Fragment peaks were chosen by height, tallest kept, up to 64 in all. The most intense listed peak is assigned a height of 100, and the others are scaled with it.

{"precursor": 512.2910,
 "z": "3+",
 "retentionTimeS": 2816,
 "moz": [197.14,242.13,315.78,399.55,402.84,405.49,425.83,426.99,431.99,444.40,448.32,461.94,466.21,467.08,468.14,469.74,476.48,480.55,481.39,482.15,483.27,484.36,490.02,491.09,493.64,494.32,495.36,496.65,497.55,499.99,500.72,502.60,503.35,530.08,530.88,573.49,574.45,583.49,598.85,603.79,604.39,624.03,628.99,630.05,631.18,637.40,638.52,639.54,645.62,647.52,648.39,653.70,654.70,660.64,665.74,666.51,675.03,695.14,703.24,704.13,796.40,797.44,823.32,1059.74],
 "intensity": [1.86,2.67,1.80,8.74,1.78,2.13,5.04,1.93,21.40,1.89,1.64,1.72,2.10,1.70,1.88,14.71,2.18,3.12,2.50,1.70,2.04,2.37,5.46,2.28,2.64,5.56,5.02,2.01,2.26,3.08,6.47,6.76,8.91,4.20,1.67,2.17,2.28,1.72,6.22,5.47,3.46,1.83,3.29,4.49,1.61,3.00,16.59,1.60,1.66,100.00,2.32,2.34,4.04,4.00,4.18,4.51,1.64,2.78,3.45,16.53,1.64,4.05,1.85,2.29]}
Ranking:
1. GALPHGVASDKIIEK: very high
PTMs: none | Elemental formula: C68H115N19O21 | Error: -0.2 ppm | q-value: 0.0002 | Species: Staphylococcus aureus
Matched peaks: b3 at 242.13, y11+++ at 399.55, y12+++ at 431.99, y13+++ at 469.74, y11++ at 598.85, y12-H2O++ at 638.52, y12++ at 647.52, b8 at 703.24, y13++ at 704.13

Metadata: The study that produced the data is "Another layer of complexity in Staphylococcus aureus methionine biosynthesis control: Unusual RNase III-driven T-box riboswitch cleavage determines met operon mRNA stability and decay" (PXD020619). The sample analysed here came from Staphylococcus aureus subsp. aureus str. Newman. Digestion protease: trypsin. Spectra were acquired by CID fragmentation. Expect fragment mass errors of up to 0.5 m/z.